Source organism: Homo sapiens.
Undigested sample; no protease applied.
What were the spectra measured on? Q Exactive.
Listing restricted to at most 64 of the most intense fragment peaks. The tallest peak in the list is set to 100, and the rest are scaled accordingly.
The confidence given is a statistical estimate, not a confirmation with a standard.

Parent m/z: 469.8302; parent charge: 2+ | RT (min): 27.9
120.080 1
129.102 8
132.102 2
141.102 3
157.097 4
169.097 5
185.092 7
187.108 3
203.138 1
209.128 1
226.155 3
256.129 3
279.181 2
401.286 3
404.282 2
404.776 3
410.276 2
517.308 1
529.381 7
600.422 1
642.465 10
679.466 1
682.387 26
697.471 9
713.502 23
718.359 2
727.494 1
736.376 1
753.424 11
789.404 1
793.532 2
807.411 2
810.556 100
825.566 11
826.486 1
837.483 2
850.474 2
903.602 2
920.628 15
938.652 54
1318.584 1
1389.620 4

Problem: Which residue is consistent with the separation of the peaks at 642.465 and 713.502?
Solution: The difference is 71.037, which corresponds to alanine (A), residue mass 71.037.

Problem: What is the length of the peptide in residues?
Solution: Peptide length = 8 residues.

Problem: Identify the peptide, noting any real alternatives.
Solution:
* KPALKLRL 99%

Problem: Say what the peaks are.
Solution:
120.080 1 ?
129.102 8 ?
132.102 2 y1
141.102 3 PA-CO internal
157.097 4 ?
169.097 5 PA internal
185.092 7 ?
187.108 3 ?
203.138 1 ?
209.128 1 b2-NH3
226.155 3 b2
256.129 3 ?
279.181 2 b3-H2O
401.286 3 y3
404.282 2 b7(2+)
404.776 3 ?
410.276 2 b4
517.308 1 ?
529.381 7 y4
600.422 1 ?
642.465 10 y5
679.466 1 ?
682.387 26 ?
697.471 9 ?
713.502 23 y6
718.359 2 ?
727.494 1 ?
736.376 1 ?
753.424 11 ?
789.404 1 ?
793.532 2 y7-NH3
807.411 2 ?
810.556 100 y7
825.566 11 ?
826.486 1 ?
837.483 2 ?
850.474 2 ?
903.602 2 ?
920.628 15 ?
938.652 54 precursor
1318.584 1 ?
1389.620 4 ?

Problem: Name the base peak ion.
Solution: Assignment for m/z 810.556: y7, i.e. the last 7 residues (PALKLRL), charge 1+.